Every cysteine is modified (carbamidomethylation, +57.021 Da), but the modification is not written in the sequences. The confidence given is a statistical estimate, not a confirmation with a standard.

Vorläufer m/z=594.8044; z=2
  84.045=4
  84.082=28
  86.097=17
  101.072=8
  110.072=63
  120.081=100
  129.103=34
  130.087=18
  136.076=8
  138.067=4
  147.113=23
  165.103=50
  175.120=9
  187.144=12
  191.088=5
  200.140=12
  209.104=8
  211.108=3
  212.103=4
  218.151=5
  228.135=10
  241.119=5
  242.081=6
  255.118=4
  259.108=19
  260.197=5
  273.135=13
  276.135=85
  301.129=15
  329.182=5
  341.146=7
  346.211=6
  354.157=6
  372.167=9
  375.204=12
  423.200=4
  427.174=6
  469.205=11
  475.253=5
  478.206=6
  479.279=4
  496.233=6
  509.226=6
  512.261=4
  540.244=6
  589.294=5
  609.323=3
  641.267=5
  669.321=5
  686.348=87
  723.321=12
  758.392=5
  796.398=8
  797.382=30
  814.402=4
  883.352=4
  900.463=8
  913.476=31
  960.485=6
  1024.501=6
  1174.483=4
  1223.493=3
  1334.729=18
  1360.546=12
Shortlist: {"FQVQPNEQAK": "99%"}
Molecular formula: C52H81N15O17 | Calculated mass: 1187.5935 Da | Precursor mass error: +0.6 ppm | Share of listed intensity explained: 61% | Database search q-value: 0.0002 | Precursor neutral mass: 1187.594 Da
Peak annotations: 84.045 -> immonium E-H2O, 84.082 -> immonium K-NH3, 101.072 -> immonium Q, 120.081 -> immonium F, 129.103 -> y1-H2O, 130.087 -> y1-NH3, 147.113 -> y1, 200.140 -> y2-H2O, 212.103 -> int PN, 218.151 -> y2, 228.135 -> int QV, 259.108 -> b2-NH3, 276.135 -> b2, 329.182 -> y3-NH3, 341.146 -> int PNE, 346.211 -> y3, 375.204 -> b3, 469.205 -> int QPNE, 475.253 -> y4, 512.261 -> y9-H2O 2+, 540.244 -> int PNEQA, 589.294 -> y5, 669.321 -> y6-NH3, 686.348 -> y6, 796.398 -> y7-H2O, 797.382 -> y7-NH3, 814.402 -> y7, 913.476 -> y8

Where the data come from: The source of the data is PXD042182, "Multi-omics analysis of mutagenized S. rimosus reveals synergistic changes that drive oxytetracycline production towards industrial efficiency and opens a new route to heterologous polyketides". Species: Streptomyces rimosus subsp. rimosus. Conditions of this sample: material: cells. Proteins were subjected to digestion with trypsin. The peptides were measured on Q Exactive HF. The peak lists were processed by MaxQuant, which moves fragments of known charge to their 1+ m/z.